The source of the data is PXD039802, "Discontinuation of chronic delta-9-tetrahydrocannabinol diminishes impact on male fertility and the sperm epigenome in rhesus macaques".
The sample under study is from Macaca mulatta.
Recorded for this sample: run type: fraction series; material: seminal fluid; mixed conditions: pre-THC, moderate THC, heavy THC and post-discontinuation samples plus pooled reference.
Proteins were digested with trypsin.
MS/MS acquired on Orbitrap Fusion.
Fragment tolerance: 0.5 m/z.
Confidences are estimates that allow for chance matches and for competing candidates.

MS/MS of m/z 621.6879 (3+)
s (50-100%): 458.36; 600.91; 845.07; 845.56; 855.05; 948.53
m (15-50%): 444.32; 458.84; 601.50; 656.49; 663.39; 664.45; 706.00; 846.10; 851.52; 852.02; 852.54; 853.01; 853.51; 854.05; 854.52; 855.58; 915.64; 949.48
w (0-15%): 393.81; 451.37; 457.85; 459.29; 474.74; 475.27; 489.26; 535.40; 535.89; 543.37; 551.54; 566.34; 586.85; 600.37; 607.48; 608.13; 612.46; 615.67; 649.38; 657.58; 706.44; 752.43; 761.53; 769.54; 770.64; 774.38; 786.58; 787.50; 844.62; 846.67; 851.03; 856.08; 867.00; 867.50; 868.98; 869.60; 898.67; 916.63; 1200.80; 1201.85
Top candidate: (tmtpro)-RVIIEPGMPLYDR (prob. 0.99)
Neutral mass: 1862.042 Da; Order not shown by the fragments: R1-I4
Peaks accounted for: 458.36: b5 2+; 845.07: b12 2+; 948.53: y8; 600.91: b8 2+; 663.39: y5; 851.52: y7; 949.48: y8 M+1; 915.64: b5; 706.00: b10 2+; 656.49: b3-NH3; 664.45: y5 M+1; 1200.80: b8; 474.74: y8 2+; 535.40: b7 2+; 586.85: y10-H2O 2+; 787.50: b11 2+; 649.38: b9 2+; 916.63: b5 M+1; 898.67: b5-NH3; 543.37: b2-NH3; 786.58: b4; 1201.85: b8 M+1; 769.54: b4-NH3; 393.81: b4 2+; 566.34: y4; 657.58: b3-NH3 M+1